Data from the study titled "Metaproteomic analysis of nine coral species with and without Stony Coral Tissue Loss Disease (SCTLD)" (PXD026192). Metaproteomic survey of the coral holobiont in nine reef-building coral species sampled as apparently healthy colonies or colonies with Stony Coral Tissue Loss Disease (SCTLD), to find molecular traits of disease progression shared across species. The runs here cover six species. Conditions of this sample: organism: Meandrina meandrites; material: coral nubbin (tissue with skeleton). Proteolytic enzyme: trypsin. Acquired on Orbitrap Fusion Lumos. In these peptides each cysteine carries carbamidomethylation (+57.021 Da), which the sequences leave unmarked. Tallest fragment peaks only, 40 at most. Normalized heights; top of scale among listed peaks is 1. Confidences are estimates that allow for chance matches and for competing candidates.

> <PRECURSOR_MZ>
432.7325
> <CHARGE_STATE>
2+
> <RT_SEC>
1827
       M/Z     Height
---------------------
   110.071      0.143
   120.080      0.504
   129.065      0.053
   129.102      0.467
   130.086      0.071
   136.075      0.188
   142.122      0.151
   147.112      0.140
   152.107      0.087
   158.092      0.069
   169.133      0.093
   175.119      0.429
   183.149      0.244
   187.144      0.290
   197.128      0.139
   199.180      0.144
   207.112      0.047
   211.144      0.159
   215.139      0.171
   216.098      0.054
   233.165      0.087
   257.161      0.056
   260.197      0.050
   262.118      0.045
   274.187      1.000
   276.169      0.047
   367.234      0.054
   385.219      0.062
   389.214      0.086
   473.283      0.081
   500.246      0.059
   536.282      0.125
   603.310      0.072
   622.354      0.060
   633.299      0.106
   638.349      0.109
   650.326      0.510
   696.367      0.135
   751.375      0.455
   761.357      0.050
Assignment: LTNFDVR, probability 98%
Calculated mass: 863.4501 Da | Explained intensity: 59% | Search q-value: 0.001
Explained peaks: y2+ (274.187), y5+ (650.326), Imm-F (120.080), y6+ (751.375), y1+ (175.119), a2+ (187.144), b2+ (215.139), b2-H2O+ (197.128), y4+ (536.282), y5-NH3+ (633.299), y3+ (389.214), y1-NH3+ (158.092), y2-NH3+ (257.161), int(TN) (216.098), int(NF) (262.118)